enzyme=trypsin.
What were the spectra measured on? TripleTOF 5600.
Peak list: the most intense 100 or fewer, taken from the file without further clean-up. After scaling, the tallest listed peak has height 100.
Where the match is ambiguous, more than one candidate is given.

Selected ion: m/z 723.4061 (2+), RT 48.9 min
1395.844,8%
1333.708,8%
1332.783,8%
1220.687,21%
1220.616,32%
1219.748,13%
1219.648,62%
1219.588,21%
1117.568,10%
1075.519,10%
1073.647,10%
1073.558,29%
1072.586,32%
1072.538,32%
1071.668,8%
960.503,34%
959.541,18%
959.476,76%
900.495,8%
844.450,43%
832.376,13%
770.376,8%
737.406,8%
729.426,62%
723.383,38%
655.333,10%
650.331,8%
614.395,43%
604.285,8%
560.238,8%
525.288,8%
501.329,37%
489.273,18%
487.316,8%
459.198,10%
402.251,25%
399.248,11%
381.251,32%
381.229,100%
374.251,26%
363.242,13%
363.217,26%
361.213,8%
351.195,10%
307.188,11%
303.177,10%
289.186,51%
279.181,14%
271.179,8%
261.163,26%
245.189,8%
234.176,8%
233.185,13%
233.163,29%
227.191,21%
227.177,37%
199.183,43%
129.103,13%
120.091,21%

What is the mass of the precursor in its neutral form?
1444.798 Da, from (m/z − 1.00728) × 2.

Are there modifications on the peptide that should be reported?
The answer is no.

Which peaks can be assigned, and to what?
y8	959.476
y10	1219.648
y6	729.426
a2	199.183
y7	844.450
y5	614.395
b2	227.177
y4	501.329
y9	1072.586
b3	374.251
y3	402.251
int LFLD	489.273
b7	832.376
y2	303.177
b4	487.316

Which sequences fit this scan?
#1 ILFLDDDIVVQR, firm, 99%

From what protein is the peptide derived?
Hexosyltransferase (ZEAMMB73_Zm00001d013524, A0A1D6GK94, Zea mays), residues 520 to 531 (shared; other genes: 5).

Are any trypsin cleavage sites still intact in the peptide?
The peptide contains none.

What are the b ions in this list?
b2, b3, b4 and b7.

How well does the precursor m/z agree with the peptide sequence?
Using the theoretical m/z of 723.4036, one obtains an error of +3.5 ppm.